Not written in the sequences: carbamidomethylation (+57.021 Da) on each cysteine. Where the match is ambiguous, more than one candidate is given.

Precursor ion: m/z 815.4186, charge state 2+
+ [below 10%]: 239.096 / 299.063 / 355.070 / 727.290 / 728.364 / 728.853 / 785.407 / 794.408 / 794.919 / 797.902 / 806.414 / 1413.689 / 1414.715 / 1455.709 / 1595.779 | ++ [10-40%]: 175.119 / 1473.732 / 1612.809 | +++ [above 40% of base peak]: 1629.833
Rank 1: REEAESEVAALNRR
Confidence in the match: tentative, 60%
Other candidates: anything else - tentative, 40%
Observed mass: 1628.823 Da
Explained peaks: y1 +R = 175.119, y13 = 1473.732, b13 = 1455.709, b13^2 = 728.364, y13-17^2 = 728.853, parent-18^2 = 806.414, parent = 1629.833

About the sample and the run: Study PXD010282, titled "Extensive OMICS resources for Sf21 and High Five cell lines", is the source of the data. The study covers Spodoptera frugiperda and Trichoplusia ni. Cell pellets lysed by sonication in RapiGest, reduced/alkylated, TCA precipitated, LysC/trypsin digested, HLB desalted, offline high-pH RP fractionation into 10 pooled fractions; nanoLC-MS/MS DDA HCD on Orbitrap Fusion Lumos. Sample conditions: strain: High Five; material: cells; extract: tryptic peptides, high pH reversed-phase prefractionated; method: MaxQuant Andromeda peak list, HCD FTMS. Protease for the digest: trypsin. Where isotope peaks gave a fragment's charge, it was converted to its singly charged m/z.